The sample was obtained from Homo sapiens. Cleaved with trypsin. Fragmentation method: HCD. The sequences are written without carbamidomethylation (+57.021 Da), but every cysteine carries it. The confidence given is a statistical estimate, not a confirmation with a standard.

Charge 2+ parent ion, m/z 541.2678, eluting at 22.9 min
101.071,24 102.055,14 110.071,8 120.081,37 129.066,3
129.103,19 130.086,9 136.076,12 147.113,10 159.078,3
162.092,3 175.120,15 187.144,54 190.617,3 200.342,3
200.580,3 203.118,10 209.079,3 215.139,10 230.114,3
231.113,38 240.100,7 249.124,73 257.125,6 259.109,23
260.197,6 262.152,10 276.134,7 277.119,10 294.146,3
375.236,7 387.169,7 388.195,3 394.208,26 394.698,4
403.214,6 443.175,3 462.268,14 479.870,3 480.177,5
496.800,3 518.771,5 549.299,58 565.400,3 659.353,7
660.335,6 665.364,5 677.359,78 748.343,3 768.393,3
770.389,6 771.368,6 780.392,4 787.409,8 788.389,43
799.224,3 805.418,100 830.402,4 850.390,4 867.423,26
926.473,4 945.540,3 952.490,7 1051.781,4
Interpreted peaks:
y1 175.120
y2 262.152
y3 375.236
y4 462.268
y5 549.299
y6 677.359
y7 805.418
y7++ 403.214
y8 952.490
b2 277.119
y6-H2O 659.353
y6-NH3 660.335
y7-H2O 787.409
y7-NH3 788.389
y7-H2O++ 394.208
y7-NH3++ 394.698
b2-H2O 259.109
b3-H2O 387.169
a1 102.055
a2 249.124
QQ internal 257.125
FQ internal 276.134
imm Q 101.071
imm F 120.081
Call: (ac)-SFQQSSLSR (confident)
Modified residues: acetylation on the N-terminus
Calculated monoisotopic mass: 1080.5200 Da
Mass error: +1.0 ppm
Matched intensity: 66%
Bond coverage: 8 of 8
Protein's organism: Homo sapiens
Neutral mass: 1080.521 Da
Residues the ladder does not order: none